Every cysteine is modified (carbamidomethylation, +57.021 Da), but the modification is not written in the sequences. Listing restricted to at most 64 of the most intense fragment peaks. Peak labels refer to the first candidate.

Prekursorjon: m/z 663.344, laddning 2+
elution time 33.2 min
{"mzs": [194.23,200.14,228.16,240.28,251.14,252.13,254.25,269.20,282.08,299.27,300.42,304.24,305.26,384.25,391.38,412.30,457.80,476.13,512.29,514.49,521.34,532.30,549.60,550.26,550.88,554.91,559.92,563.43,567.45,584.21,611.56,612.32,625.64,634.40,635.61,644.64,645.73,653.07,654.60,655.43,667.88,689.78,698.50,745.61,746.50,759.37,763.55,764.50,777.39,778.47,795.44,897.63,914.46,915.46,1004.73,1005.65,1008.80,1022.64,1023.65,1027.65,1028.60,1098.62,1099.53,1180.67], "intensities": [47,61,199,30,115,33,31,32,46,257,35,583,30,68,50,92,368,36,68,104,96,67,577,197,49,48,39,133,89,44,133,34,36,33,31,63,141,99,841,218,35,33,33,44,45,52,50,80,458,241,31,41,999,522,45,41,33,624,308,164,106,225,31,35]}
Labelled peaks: y2 +ER (304.24), y5 +SGD (563.43), y7 +LT (777.39), y8 +H (914.46), y8++ (457.80), y9 +I (1027.65), y9++ (514.49), y10 +A (1098.62), y10++ (550.26), b2 +NL (228.16), b3 +A (299.27), b4 +I (412.30), b7 +HLT (763.55), b10 +SGD (1022.64), y7-H2O (759.37), b5-NH3 (532.30), b7-H2O (745.61), b7-NH3 (746.50), b10-H2O (1004.73), a2 (200.14), a4 (384.25), a5 (521.34), parent-H2O++ (654.60), y7 isotope (778.47), y8 isotope (915.46), b10 isotope (1023.65), y9 isotope (1028.60), y10 isotope (1099.53)
Plausible peptides:
#1 NLAIHLTSGDER (high)
PTMs: none
Chemical formula: C55H92N18O20
Monoisotopic mass: 1324.6735 Da
Explained intensity: 73%
Cleavages seen: 6 of 11
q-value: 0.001
Neutral mass: 1324.673 Da
Cleavage: one end was not made by the enzyme
Stretches of unproven order: N1-L2, L6-T7, S8-D10, E11-R12

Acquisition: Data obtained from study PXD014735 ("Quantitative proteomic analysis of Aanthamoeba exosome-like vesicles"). The sample comes from Acanthamoeba castellanii. EVs isolated from cell-free PYG culture medium by centrifugation and exosome isolation reagent; 10 µg protein reduced, alkylated, trypsin digested in solution, desalted; nanoLC-LTQ-Orbitrap, CID, label-free. Recorded for this sample: strain: ATCC 30010; material: extracellular vesicles from culture supernatant; medium: PYG medium (proteose peptone yeast extract glucose); extract: exosome-like vesicle protein, trypsin digest, desalted. Peptides were generated by digestion with trypsin. Instrument used: LTQ Orbitrap. Fragmentation used: CID. Fragment masses are of low resolution, good to about 0.5 m/z.